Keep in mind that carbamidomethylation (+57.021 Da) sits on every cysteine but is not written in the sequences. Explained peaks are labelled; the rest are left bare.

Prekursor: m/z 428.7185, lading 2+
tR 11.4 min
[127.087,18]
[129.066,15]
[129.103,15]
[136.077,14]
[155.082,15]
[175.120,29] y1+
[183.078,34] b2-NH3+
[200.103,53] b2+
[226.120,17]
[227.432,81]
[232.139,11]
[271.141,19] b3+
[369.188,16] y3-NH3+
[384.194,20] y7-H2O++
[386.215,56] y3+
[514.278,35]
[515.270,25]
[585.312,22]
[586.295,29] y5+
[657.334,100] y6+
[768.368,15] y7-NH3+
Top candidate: AQAAEPNR, probable
PTMs: none; Monoisotopic mass: 855.4199 Da; Precursor mass error: +3.0 ppm; Cleavages seen: 4 of 7; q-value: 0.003; Protein: TAF6-like RNA polymerase II p300/CBP-associated factor-associated factor 65 kDa subunit 6L (TAF6L, Q9Y6J9); Location: 374-381; Measured neutral mass: 855.422 Da; Residues whose order the peaks leave open: A1-Q2, A4-E5, P6-N7

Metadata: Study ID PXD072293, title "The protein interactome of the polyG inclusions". Species sampled: Homo sapiens. Experimental condition: strain: HEK293T; material: cells; genotype: nuclear polyG-EGFP overexpression; treatment: transfection with polyG-EGFP plasmid; time: 48 hours post transfection; extract: purified sarcosyl-insoluble inclusion fraction. The protease here was trypsin. Instrument used: timsTOF Pro. Fragmentation used: HCD.